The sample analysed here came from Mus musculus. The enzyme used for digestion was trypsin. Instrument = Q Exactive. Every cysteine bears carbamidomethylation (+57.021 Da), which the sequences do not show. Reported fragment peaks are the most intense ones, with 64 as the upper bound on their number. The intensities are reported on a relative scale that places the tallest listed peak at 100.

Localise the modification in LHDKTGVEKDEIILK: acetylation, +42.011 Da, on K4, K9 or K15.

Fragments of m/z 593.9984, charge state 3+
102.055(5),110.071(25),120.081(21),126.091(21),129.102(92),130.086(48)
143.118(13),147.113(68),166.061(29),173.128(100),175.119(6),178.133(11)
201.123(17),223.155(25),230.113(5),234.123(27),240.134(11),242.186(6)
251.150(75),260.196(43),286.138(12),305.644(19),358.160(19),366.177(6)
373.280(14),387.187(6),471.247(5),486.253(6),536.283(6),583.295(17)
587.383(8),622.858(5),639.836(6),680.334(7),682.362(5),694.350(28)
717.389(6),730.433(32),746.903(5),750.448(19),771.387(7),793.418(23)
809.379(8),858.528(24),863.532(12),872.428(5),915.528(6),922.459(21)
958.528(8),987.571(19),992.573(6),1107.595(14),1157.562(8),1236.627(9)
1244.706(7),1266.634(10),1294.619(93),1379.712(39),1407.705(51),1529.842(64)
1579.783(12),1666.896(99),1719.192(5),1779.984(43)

It is K4, and not K9, that fits b6 at 694.350, b7 at 793.418 and y7 at 858.528. When tested against y1 at 147.113, b11 at 1294.619 and b12 at 1407.705, the placement at K4 holds and the placement at K15 does not. It is on K4, making the peptide LHDK(+42.01)TGVEKDEIILK.

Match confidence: secure, 99%
Annotated peaks:
102.055 imm. E
110.071 imm. H
126.091 imm. K(ac)-NH3
129.102 y1-H2O
130.086 y1-NH3
143.118 imm. K(ac)
147.113 y1
223.155 a2
242.186 y2-H2O
251.150 b2
260.196 y2
286.138 int(DK(+42.01))
358.160 int(DEI)
366.177 b3
373.280 y3
387.187 int(DK(+42.01)T)
471.247 int(DEII)
486.253 int(KDEI)
536.283 b4
583.295 b10(2+)
622.858 y11(2+)
694.350 b6
730.433 y6
793.418 b7
858.528 y7
922.459 b8
987.571 y8
1244.706 y11
1266.634 a11
1294.619 b11
1379.712 a12
1407.705 b12
1529.842 y13
1666.896 y14
1779.984 precursor